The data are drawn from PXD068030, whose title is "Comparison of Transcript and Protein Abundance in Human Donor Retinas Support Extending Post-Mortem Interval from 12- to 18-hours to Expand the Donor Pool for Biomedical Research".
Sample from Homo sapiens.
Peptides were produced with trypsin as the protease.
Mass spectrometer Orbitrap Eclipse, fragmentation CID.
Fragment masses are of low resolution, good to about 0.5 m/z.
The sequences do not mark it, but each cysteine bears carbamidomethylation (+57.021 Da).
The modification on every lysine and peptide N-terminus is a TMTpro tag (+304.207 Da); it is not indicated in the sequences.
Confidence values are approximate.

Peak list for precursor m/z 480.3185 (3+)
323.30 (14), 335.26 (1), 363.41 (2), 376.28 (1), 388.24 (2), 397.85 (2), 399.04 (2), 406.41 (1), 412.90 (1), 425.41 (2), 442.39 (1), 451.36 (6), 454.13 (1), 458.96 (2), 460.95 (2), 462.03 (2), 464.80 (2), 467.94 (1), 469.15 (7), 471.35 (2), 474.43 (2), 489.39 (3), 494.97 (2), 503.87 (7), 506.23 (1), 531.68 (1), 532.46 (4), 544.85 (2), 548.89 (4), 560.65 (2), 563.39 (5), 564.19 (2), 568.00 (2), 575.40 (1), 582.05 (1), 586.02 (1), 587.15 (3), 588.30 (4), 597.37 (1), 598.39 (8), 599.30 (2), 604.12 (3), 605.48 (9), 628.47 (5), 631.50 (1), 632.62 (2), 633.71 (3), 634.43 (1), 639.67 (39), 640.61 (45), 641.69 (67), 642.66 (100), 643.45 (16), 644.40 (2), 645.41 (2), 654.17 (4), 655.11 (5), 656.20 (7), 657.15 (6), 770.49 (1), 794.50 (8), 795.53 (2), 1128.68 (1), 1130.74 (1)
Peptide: ALRPVFK, 90%
Elemental formula: C56[13C]14H117N13[15N]4O14
Theoretical neutral mass: 1437.9317 Da
Explained intensity: 13%
Backbone bonds with an ion: 5 of 6
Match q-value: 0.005
Taxon: Homo sapiens
Measured neutral mass: 1437.934 Da
Fragment ions: b3²⁺ 323.30; y4²⁺ 397.85; y1 451.36; precursor-H2O³⁺ 474.43; b2 489.39; b6²⁺ 494.97; y6²⁺ 532.46; y2 598.39; y2 13C 599.30; b3-NH3 628.47; y4 794.50; y4 13C 795.53